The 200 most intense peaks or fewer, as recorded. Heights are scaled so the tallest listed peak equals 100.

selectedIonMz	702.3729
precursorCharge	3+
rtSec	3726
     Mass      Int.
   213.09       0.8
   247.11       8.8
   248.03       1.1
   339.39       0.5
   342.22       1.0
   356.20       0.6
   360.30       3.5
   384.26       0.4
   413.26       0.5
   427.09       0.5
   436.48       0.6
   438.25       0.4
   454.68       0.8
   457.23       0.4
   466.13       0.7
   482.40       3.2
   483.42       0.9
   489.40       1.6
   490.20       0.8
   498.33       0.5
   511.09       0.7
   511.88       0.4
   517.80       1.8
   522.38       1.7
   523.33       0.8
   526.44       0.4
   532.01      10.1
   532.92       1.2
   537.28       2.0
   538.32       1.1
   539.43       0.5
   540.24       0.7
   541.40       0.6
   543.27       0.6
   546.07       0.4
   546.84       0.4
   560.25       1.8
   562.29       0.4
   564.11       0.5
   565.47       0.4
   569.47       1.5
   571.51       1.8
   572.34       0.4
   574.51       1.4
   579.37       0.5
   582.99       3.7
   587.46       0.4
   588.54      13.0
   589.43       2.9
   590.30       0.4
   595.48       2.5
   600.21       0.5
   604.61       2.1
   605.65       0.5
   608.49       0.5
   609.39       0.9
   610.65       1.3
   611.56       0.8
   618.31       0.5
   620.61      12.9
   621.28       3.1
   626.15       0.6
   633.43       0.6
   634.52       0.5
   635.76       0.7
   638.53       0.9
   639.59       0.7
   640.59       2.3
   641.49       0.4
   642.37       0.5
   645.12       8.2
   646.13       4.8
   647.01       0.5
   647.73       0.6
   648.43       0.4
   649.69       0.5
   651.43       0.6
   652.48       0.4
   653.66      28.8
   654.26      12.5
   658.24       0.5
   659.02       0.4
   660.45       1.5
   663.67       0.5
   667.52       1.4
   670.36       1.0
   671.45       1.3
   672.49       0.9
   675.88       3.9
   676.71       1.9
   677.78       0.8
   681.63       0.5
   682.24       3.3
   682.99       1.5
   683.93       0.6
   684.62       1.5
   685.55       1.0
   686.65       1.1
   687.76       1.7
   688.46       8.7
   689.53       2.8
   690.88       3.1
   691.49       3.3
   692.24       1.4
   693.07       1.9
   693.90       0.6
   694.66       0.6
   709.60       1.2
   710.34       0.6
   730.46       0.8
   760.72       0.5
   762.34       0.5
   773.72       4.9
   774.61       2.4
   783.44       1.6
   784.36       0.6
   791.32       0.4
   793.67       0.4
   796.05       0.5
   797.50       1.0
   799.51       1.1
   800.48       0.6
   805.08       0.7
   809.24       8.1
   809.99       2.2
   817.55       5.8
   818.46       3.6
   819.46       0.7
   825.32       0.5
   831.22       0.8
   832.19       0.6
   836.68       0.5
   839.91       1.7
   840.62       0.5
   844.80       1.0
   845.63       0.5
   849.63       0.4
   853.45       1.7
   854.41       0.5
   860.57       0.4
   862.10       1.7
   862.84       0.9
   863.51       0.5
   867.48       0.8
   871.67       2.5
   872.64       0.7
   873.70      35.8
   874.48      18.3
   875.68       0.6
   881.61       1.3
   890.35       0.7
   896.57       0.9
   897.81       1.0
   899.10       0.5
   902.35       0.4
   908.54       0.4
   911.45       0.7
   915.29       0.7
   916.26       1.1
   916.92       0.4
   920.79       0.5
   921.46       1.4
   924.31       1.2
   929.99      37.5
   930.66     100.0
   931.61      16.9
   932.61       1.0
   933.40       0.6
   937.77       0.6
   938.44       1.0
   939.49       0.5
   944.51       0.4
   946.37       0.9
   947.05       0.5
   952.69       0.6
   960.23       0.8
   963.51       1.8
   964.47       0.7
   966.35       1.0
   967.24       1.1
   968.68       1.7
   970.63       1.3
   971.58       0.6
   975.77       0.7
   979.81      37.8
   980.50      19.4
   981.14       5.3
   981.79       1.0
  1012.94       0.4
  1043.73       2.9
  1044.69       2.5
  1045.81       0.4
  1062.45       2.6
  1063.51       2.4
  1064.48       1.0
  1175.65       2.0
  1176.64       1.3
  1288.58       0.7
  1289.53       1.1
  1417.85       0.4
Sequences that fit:
#1 AGHGDVPVDDVIIEKAEIVE [99%]
Calculated monoisotopic mass: 2104.0688 Da | Precursor error: +13.3 ppm | Matched intensity: 64% | Observed mass: 2104.097 Da | Residues whose order the peaks leave open: A1-D10
Peak assignments: 930.66 y_8, 979.81 b_19^2+, 929.99 b_18^2+, 873.70 b_17^2+, 653.66 b_19^3+, 980.50 y_18-18^2+ or y_18-17^2+, 931.61 y_8 iso1, 588.54 b_12^2+, 620.61 b_18^3+ or y_11-18^2+, 532.01 b_11^2+, 247.11 y_2, 688.46 y_6, 645.12 b_13^2+, 809.24 b_16^2+, 817.55 y_7, 773.72 b_15^2+, 818.46 y_7 iso1, 360.30 y_3, 482.40 b_10^2+, 1043.73 y_9, 689.53 y_6 iso1, 1062.45 b_11, 1175.65 b_12, 1176.64 b_12 iso1

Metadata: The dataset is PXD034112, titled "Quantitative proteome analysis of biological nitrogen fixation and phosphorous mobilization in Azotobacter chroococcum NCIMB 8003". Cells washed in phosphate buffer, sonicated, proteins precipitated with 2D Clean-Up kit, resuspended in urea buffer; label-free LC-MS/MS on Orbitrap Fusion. Experimental condition: organism: Azotobacter chroococcum; strain: NCIMB 8003; material: cells. Enzyme: trypsin. Which instrument and fragmentation? Orbitrap Fusion and CID. Fragments were measured at unit resolution, so match them within 0.5 m/z.